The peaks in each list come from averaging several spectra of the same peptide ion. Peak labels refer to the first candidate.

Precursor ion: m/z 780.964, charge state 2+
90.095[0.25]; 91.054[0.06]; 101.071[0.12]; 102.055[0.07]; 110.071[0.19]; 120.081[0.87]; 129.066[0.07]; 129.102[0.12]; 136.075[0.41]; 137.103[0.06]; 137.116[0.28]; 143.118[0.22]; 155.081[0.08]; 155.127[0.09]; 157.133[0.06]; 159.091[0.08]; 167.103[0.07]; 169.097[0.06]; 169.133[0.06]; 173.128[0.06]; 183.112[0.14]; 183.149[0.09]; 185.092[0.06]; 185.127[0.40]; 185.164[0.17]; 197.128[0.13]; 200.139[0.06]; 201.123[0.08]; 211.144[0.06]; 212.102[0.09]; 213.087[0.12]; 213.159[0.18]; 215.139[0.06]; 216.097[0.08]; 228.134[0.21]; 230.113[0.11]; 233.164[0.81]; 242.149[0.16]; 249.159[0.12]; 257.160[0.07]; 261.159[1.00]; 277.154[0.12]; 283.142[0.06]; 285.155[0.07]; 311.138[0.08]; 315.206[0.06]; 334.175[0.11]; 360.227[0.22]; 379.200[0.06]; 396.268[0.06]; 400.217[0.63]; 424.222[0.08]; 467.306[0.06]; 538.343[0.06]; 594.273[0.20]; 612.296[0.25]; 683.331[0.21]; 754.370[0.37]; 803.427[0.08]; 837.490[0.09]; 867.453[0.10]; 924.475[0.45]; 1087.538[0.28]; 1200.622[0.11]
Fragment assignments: y1 +K(+8.01) at 155.127 | y4 +GAL at 396.268 | y5 +A at 467.306 | y6 +A at 538.343 | y9 +GLE at 837.490 | b2 +GA at 129.066 | b3 +V at 228.134 | y1-18 at 137.116 | a2 at 101.071 | a3 at 200.139 | imm(E) at 102.055
Candidate sequences:
- GAVVGGGLLGLEAAGALK(+8.01) (confidence 90%)
Formula: C63[13C]6H121N17[15N]2O21; Monoisotopic mass: 1559.9126 Da; Bonds covered: 7 of 17; From protein: Nitrite reductase (NADH) large subunit (nirB, P08201); Location: 148-165

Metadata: Organism of origin: Escherichia coli. Acquired with HCD fragmentation.